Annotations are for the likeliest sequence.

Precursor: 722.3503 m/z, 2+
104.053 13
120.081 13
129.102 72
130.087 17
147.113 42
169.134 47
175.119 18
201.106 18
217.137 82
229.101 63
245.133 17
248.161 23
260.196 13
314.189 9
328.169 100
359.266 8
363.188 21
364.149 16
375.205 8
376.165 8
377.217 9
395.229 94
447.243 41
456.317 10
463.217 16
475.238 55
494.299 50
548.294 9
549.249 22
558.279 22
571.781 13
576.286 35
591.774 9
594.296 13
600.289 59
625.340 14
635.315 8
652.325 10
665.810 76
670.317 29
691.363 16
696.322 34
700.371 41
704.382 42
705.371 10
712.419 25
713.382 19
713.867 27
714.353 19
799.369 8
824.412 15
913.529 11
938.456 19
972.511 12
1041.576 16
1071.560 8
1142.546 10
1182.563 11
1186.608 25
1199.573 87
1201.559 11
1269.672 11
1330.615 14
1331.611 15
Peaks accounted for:
* 104.053 = M immonium
* 120.081 = F immonium
* 129.102 = y1-H2O
* 130.087 = y1-NH3
* 147.113 = y1
* 217.137 = a2
* 245.133 = b2
* 363.188 = y3
* 376.165 = int(GGFN)
* 549.249 = y5
* 571.781 = y10++
* 591.774 = y11-NH3++
* 600.289 = y11++
* 665.810 = y12++
* 696.322 = y6
* 824.412 = y7
* 938.456 = y8
* 1142.546 = y10
* 1182.563 = y11-NH3
* 1199.573 = y11
* 1330.615 = y12
* 1331.611 = y12 iso1
Ranked matches:
1) IMGGFNKFGESEK [99%]
Mods: none
Chemical formula: C64H98N16O20S
Monoisotopic mass: 1442.6864 Da
Precursor error: -0.2 ppm
Bonds covered: 9 of 12
Protein's organism: Methanococcus maripaludis
Measured neutral mass: 1442.686 Da
Stretches of unproven order: G4-F5, G9-E10, S11-E12

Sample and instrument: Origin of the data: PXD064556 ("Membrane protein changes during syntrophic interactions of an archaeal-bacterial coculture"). The study covers Nitratidesulfovibrio vulgaris str. Hildenborough and Methanococcus maripaludis S2. The study examines how membrane proteins change when the methanogenic archaeon Methanococcus maripaludis grows in syntrophic coculture with the bacterium Desulfovibrio vulgaris. Monocultures of each partner and cocultures were grown anaerobically in CCMA medium to stationary phase, in 5 biological replicates each, and analysed by label-free proteomics. Recorded for this sample: treatment: monoculture; material: whole cells; medium: CCMA medium, anaerobic, 37 °C; time: stationary phase. The peptides result from digestion with trypsin. Fragmentation was carried out by HCD, with Orbitrap Exploris 480 as the instrument.